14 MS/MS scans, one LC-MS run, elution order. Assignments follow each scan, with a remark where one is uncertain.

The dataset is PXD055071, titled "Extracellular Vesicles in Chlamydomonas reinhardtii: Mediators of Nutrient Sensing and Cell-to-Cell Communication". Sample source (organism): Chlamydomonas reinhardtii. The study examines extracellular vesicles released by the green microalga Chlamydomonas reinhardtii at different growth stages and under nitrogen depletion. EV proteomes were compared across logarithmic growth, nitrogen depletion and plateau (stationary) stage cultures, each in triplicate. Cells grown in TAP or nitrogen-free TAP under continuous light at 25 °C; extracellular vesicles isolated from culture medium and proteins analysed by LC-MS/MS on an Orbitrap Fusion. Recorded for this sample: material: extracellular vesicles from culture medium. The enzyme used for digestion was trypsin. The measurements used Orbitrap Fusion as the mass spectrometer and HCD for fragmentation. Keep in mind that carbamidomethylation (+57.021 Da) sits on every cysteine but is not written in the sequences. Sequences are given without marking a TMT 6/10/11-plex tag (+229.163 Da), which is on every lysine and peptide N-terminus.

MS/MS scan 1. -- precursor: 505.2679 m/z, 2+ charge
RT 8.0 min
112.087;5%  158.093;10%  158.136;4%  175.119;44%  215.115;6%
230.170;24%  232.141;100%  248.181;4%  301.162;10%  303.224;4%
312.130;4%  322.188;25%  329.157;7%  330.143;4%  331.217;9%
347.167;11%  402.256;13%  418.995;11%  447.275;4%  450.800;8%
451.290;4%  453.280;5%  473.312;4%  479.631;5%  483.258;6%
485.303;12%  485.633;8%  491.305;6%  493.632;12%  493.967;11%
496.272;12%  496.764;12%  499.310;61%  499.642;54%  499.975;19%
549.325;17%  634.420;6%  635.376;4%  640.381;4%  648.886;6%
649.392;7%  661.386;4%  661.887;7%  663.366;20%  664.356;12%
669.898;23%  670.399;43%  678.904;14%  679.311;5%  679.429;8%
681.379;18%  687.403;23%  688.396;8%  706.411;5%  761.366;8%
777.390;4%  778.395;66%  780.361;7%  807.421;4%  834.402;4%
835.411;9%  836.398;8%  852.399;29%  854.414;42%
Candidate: TAFNN(deam)GR
Assignment confidence: 99%
PTMs: deamidation on N5 | Residues whose order the peaks leave open: none
Fragment annotation:
175.12 → y1
232.14 → y2
347.17 → y3
679.31 → y6
331.22 → b1
402.26 → b2
549.33 → b3
663.37 → b4
778.40 → b5
835.41 → b6
158.09 → y1-NH3
215.12 → y2-NH3
329.16 → y3-H2O
330.14 → y3-NH3
761.37 → b5-NH3
303.22 → a1
635.38 → a4
807.42 → a6
112.09 → imm. R-NH3
230.17 → cleaved tag

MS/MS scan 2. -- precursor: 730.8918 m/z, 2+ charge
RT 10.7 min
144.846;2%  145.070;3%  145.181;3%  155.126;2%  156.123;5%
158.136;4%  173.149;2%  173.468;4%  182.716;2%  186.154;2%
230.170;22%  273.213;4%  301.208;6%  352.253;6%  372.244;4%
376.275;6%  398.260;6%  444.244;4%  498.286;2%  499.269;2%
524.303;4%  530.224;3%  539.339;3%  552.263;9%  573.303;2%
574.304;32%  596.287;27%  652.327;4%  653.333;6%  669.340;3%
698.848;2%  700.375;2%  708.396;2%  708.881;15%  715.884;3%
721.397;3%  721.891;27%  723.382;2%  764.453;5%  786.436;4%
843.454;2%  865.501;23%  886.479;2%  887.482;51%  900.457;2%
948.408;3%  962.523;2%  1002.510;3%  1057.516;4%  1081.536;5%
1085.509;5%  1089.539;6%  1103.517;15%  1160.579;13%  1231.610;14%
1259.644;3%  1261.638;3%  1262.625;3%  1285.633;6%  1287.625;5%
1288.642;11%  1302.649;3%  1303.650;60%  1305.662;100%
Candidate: AASDTGPAYK and a sodium ion in place of a proton (+21.982 Da), position not fixed by the fragments
Assignment confidence: 90%
Fragment annotation:
376.28 → y1
539.34 → y2
764.45 → y5
865.50 → y6
1002.51 → y7
1089.54 → y8
1160.58 → y9
301.21 → b1
372.24 → b2
596.29 → b4
1085.51 → b9
273.21 → a1
1057.52 → a9
721.89 → precursor-H2O++
230.17 → cleaved tag

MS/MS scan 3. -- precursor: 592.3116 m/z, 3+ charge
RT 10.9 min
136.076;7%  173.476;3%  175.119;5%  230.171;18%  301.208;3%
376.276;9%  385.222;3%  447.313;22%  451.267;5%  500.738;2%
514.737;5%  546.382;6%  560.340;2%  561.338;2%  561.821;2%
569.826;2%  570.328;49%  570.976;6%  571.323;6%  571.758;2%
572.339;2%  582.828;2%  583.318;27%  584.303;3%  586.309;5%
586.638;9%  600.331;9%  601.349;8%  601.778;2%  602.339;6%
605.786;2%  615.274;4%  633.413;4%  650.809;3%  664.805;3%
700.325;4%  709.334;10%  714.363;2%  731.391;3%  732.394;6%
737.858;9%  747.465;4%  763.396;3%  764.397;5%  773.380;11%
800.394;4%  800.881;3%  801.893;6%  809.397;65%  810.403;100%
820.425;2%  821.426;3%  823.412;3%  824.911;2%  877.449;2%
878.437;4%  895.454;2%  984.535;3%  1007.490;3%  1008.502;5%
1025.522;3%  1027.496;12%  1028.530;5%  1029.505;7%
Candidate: AGGGQYGGENSVAK + a sodium ion in place of a proton (+21.982 Da) (site open)
Assignment confidence: 90%
Fragment annotation:
376.28 → y1
447.31 → y2
546.38 → y3
633.41 → y4
747.47 → y5
737.86 → y13++
301.21 → b1
600.33 → b5
763.40 → b6
820.43 → b7
877.45 → b8
572.34 → a5
586.31 → precursor-H2O+++
586.64 → precursor-NH3+++
136.08 → imm. Y
230.17 → cleaved tag

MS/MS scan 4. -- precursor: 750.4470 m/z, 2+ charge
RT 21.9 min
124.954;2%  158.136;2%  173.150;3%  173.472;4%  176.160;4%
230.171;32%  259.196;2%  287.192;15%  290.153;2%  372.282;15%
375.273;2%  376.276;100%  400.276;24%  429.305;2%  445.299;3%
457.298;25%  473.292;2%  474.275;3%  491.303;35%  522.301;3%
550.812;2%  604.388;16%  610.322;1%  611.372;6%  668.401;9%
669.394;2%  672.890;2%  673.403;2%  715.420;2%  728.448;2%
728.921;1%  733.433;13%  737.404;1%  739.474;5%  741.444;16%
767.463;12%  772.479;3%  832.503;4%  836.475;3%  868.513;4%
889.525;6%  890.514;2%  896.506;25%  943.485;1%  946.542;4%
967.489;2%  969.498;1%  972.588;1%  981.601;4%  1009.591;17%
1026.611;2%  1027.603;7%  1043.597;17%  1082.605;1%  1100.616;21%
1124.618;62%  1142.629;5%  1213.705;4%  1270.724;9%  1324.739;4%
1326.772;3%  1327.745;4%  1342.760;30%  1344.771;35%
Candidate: GLGPGGVELN(deam)K
Assignment confidence: 99%
PTMs: deamidation on N10 | Residues whose order the peaks leave open: none
Fragment annotation:
376.28 → y1
491.30 → y2
604.39 → y3
733.43 → y4
832.50 → y5
889.53 → y6
946.54 → y7
1043.60 → y8
522.30 → y8++
1100.62 → y9
550.81 → y9++
1213.71 → y10
287.19 → b1
400.28 → b2
457.30 → b3
611.37 → b5
668.40 → b6
767.46 → b7
896.51 → b8
1009.59 → b9
1124.62 → b10
473.29 → y2-H2O
474.28 → y2-NH3
715.42 → y4-H2O
1082.61 → y9-H2O
259.20 → a1
372.28 → a2
429.31 → a3
868.51 → a8
981.60 → a9
741.44 → precursor-H2O++
230.17 → cleaved tag

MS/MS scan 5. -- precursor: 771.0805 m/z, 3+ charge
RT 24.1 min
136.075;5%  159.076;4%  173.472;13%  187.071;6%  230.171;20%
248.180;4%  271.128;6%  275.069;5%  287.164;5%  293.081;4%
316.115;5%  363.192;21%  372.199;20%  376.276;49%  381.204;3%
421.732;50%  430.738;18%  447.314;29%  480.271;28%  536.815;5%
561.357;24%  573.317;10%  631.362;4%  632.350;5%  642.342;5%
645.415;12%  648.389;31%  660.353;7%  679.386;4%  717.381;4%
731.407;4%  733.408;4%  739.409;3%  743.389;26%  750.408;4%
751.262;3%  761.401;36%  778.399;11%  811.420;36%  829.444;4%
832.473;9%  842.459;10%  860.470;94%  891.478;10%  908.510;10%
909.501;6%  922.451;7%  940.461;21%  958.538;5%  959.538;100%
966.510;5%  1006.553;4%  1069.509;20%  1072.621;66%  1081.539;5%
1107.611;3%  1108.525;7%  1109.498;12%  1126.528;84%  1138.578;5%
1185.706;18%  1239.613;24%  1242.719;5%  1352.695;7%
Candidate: NTQSTVVLIGEEM(diox)SNAK
Assignment confidence: 90%
PTMs: dioxidation on M13 | Residues whose order the peaks leave open: N1-Q3
Fragment annotation:
376.28 → y1
447.31 → y2
561.36 → y3
648.39 → y4
811.42 → y5
940.46 → y6
1069.51 → y7
1126.53 → y8
1239.61 → y9
1352.70 → y10
573.32 → b3
660.35 → b4
761.40 → b5
860.47 → b6
959.54 → b7
1072.62 → b8
1185.71 → b9
1242.72 → b10
631.36 → y4-NH3
922.45 → y6-H2O
1108.53 → y8-H2O
1109.50 → y8-NH3
717.38 → y11-H2O++
642.34 → b4-H2O
743.39 → b5-H2O
842.46 → b6-H2O
733.41 → a5
832.47 → a6
159.08 → int. GE-CO
187.07 → int. GE
275.07 → int. EM(diox)-H2O
293.08 → int. EM(diox)
316.12 → int. GEE
230.17 → cleaved tag

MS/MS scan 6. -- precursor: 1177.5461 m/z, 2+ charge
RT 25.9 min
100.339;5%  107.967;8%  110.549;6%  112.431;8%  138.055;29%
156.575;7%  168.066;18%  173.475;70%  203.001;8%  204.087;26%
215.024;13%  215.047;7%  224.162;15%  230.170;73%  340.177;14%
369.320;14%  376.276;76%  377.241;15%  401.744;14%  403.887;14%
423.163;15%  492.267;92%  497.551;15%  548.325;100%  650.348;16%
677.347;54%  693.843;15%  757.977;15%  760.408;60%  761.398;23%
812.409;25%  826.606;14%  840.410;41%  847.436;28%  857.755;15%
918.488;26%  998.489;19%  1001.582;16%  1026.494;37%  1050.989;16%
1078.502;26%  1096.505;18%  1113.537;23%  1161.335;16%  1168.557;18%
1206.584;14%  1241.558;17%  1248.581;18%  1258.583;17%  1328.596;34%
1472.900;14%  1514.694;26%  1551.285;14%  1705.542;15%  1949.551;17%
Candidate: FN(deam)GQYWSYCASPDGDK
Assignment confidence: 99%
PTMs: deamidation on N2 | Residues whose order the peaks leave open: G3-Q4, P12-D13, G14-D15
Fragment annotation:
376.28 → y1
548.33 → y3
760.41 → y5
847.44 → y6
918.49 → y7
1078.50 → y8
1241.56 → y9
1328.60 → y10
1514.69 → y11
377.24 → b1
492.27 → b2
677.35 → b4
840.41 → b5
1026.49 → b6
1113.54 → b7
1096.51 → b7-NH3
1258.58 → b8-H2O
998.49 → a6
1168.56 → precursor-H2O++
230.17 → cleaved tag

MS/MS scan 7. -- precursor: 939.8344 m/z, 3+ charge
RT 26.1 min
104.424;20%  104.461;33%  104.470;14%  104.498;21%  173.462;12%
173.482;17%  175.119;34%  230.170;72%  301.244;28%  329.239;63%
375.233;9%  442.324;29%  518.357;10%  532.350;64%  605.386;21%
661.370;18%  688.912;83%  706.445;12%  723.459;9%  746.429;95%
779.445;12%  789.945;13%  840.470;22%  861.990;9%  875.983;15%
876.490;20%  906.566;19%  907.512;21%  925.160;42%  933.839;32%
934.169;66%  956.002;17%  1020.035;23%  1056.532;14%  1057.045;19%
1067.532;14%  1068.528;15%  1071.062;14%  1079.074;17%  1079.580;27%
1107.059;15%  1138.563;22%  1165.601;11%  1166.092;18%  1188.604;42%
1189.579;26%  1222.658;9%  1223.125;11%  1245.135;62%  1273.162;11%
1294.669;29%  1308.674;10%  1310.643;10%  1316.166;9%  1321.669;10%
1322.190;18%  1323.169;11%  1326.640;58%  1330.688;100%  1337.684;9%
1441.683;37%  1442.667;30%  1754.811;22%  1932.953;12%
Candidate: VLYTKPTDDSTACQTW(kyn)LTVR
Assignment confidence: 90%
PTMs: oxidation to kynurenine on W16 | Residues whose order the peaks leave open: P6-D8, T15-W16, T18-V19
Fragment annotation:
175.12 → y1
375.23 → y3
779.45 → y6
907.51 → y7
1067.53 → y8
1138.56 → y9
1326.64 → y11
1441.68 → y12
1754.81 → y15
1056.53 → y16++
1107.06 → y17++
1188.60 → y18++
1245.14 → y19++
329.24 → b1
442.32 → b2
605.39 → b3
706.45 → b4
532.35 → b5++
688.91 → b8++
746.43 → b9++
789.95 → b10++
840.47 → b11++
875.98 → b12++
956.00 → b13++
1020.04 → b14++
1165.60 → b16++
1322.19 → b19++
661.37 → y5-NH3
301.24 → a1
933.84 → precursor-H2O+++
934.17 → precursor-NH3+++
230.17 → cleaved tag
876.49 → b12++ M+1
1068.53 → y8 M+1

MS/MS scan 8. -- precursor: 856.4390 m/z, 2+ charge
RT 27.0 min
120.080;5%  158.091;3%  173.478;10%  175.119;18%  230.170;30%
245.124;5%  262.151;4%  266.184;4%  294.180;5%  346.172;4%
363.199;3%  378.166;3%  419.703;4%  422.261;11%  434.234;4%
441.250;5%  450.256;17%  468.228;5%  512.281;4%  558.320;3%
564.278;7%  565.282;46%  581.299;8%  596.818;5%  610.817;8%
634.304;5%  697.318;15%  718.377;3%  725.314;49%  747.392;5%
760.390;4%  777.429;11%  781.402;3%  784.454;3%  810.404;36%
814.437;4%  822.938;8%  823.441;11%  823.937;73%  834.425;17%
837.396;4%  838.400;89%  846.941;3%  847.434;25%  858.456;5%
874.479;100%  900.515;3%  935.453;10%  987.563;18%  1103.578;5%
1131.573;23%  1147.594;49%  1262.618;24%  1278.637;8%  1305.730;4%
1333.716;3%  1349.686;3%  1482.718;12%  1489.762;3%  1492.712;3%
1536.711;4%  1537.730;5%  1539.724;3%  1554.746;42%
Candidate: no reliable match

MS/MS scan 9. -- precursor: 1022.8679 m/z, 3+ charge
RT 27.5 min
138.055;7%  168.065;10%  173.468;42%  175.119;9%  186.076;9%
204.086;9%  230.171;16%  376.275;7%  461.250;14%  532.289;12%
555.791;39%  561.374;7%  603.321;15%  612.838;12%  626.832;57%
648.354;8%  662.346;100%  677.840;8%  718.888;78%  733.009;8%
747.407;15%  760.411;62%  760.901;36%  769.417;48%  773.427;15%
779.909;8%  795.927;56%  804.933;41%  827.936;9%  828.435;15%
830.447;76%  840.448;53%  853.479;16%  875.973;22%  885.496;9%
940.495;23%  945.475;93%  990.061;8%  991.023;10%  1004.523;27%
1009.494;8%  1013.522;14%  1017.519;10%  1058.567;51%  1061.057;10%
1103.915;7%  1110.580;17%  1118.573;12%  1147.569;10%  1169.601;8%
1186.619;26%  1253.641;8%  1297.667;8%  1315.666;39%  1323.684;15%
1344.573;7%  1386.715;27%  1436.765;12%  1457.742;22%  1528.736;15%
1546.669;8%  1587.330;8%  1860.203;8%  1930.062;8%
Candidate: SPRPADAADAAALTAAAEQLN(deam)GGLAAGSAAR selected as M+1
Assignment confidence: 90%
PTMs: deamidation on N21 | Residues whose order the peaks leave open: S1-D6, A7-D9, G23-L24, G27-A30
Fragment annotation:
175.12 → y1
461.25 → y5
532.29 → y6
603.32 → y7
773.43 → y9
830.45 → y10
945.48 → y11
1058.57 → y12
1186.62 → y13
1315.67 → y14
1386.72 → y15
1457.74 → y16
853.48 → b6
1110.58 → b9
555.79 → b9++
626.83 → b11++
1323.68 → b12
662.35 → b12++
1436.77 → b13
718.89 → b13++
769.42 → b14++
804.93 → b15++
840.45 → b16++
875.97 → b17++
940.50 → b18++
1004.52 → b19++
1061.06 → b20++
1118.57 → b21++
1169.60 → y13-NH3
1297.67 → y14-H2O
760.41 → b14-H2O++
760.90 → b14-NH3++
795.93 → b15-H2O++
230.17 → cleaved tag

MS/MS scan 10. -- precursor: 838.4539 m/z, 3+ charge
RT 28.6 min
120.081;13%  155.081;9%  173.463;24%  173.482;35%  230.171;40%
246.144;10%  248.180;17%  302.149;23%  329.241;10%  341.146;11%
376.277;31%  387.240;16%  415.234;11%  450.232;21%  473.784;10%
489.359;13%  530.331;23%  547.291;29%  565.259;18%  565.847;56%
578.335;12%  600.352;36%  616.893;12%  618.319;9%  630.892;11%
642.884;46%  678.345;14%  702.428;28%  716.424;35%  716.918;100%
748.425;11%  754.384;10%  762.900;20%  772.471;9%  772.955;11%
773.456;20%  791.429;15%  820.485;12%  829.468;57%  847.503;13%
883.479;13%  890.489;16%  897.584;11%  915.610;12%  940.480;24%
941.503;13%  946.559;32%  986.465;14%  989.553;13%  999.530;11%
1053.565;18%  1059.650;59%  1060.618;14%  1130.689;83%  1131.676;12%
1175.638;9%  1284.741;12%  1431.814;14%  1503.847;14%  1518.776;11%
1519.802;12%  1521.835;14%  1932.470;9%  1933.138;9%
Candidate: AEGLPADGLSAQNAVVILN(deam)STSR
Assignment confidence: 99%
PTMs: deamidation on N19 | Residues whose order the peaks leave open: A1-L4, P5-D7, S10-N13, S20-R23
Fragment annotation:
450.23 → y4
565.26 → y5
678.35 → y6
791.43 → y7
890.49 → y8
989.55 → y9
1060.62 → y10
600.35 → b4
883.48 → b7
940.48 → b8
1053.57 → b9
230.17 → cleaved tag

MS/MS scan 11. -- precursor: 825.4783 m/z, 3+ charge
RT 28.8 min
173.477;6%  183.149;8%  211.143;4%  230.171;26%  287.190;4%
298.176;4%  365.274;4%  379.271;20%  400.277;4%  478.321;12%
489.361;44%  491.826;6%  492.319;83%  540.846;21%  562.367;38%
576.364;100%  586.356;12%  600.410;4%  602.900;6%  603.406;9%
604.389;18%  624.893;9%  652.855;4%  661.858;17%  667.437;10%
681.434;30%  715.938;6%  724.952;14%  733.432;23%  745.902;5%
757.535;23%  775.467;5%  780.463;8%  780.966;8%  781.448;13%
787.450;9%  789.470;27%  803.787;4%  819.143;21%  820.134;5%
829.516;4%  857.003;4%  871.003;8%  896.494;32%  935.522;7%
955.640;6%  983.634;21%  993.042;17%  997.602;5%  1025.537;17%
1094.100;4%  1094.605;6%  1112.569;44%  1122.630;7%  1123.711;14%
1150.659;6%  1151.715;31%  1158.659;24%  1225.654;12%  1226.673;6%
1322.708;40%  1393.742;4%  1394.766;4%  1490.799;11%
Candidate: GLKPEPAPLSEYEDKL selected as M+1
Assignment confidence: 99%
PTMs: only the fixed ones | Residues whose order the peaks leave open: P4-E5, K15-L16
Fragment annotation:
489.36 → y2
604.39 → y3
733.43 → y4
896.49 → y5
1025.54 → y6
1112.57 → y7
1225.65 → y8
1322.71 → y9
661.86 → y9++
1393.74 → y10
1490.80 → y11
745.90 → y11++
287.19 → b1
400.28 → b2
757.54 → b3
379.27 → b3++
983.63 → b5
492.32 → b5++
540.85 → b6++
1151.72 → b7
576.36 → b7++
624.89 → b8++
681.43 → b9++
724.95 → b10++
789.47 → b11++
871.00 → b12++
935.52 → b13++
993.04 → b14++
652.86 → y9-H2O++
715.94 → b10-H2O++
780.46 → b11-H2O++
955.64 → a5
819.14 → precursor-H2O+++
183.15 → int. PL-CO
211.14 → int. PL
298.18 → int. PLS
230.17 → cleaved tag
780.97 → b11-H2O++ M+1

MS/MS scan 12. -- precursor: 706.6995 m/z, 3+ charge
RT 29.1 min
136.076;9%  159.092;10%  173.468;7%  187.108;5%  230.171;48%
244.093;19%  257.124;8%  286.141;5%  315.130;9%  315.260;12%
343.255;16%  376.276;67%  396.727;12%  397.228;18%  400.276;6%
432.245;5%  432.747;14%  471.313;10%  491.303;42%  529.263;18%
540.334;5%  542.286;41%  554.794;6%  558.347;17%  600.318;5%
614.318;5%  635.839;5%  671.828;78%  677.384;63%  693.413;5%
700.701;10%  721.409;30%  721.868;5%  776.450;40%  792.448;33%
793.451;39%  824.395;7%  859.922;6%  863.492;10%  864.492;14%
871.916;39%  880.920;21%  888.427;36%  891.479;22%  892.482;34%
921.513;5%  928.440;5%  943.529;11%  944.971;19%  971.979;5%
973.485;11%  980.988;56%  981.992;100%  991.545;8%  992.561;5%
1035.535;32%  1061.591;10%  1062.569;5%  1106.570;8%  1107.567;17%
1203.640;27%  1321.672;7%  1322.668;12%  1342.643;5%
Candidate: unidentified

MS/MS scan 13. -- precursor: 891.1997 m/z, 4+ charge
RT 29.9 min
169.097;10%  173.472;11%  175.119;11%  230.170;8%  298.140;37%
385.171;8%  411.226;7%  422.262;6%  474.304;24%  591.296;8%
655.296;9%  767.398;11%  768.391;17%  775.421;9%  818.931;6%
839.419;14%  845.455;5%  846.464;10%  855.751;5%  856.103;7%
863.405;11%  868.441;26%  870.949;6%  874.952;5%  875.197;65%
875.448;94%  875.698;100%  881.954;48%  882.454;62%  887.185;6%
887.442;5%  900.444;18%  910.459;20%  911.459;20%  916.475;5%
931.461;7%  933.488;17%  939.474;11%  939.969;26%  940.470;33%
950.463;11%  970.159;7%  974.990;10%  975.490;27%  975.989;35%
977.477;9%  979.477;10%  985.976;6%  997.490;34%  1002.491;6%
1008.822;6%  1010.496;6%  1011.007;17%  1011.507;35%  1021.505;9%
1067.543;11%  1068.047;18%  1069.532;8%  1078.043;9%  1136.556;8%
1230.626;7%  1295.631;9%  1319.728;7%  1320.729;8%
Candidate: M(ox)YDLAASPAEILAADGATPTKDNCDSVIR plus a sodium ion in place of a proton (+21.982 Da), site not determined
Assignment confidence: 90%
Fragment annotation:
175.12 → y1
474.30 → y4
863.41 → y7
767.40 → y11++
881.95 → y14++
950.46 → y15++
985.98 → y16++
1021.51 → y17++
1078.04 → y18++
655.30 → b3
768.39 → b4
839.42 → b5
910.46 → b6
997.49 → b7
977.48 → y16-NH3++
1069.53 → y18-NH3++
591.30 → b3-CH4SO
775.42 → b5-CH4SO
933.49 → b7-CH4SO
979.48 → b7-H2O
1230.63 → b10-CH4SO
875.20 → precursor-CH4SO++++
298.14 → int. PAE
385.17 → int. SPAE
411.23 → int. PAEI
230.17 → cleaved tag
875.45 → precursor-CH4SO++++ M+1
875.70 → precursor-CH4SO++++ M+2
882.45 → y14++ M+1
911.46 → b6 M+1

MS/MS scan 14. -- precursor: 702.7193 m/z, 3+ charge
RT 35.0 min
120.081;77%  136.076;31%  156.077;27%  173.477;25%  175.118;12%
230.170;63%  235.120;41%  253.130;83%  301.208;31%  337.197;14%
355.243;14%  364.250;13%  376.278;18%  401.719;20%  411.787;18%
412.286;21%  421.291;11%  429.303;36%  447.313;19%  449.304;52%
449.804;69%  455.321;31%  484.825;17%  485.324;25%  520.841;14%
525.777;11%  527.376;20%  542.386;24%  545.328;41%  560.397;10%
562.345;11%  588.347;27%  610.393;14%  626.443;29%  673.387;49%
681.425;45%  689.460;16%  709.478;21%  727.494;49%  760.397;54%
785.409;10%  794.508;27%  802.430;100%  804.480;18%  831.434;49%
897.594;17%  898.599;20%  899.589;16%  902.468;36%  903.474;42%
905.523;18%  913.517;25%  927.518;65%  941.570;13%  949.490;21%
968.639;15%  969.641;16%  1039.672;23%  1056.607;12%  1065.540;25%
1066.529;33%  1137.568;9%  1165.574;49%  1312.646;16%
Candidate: APFQEFTDFLAKPH
Assignment confidence: 99%
PTMs: only the fixed ones | Termini: one end was not made by the enzyme | Residues whose order the peaks leave open: P2-F3
Fragment annotation:
156.08 → y1
253.13 → y2
610.39 → y3
681.43 → y4
794.51 → y5
941.57 → y6
1056.61 → y7
903.47 → y13++
301.21 → b1
545.33 → b3
673.39 → b4
802.43 → b5
949.49 → b6
1165.57 → b8
1312.65 → b9
927.52 → b12++
235.12 → y2-H2O
785.41 → b5-NH3
542.39 → int. LAK
689.46 → int. FLAK
120.08 → imm. F
230.17 → cleaved tag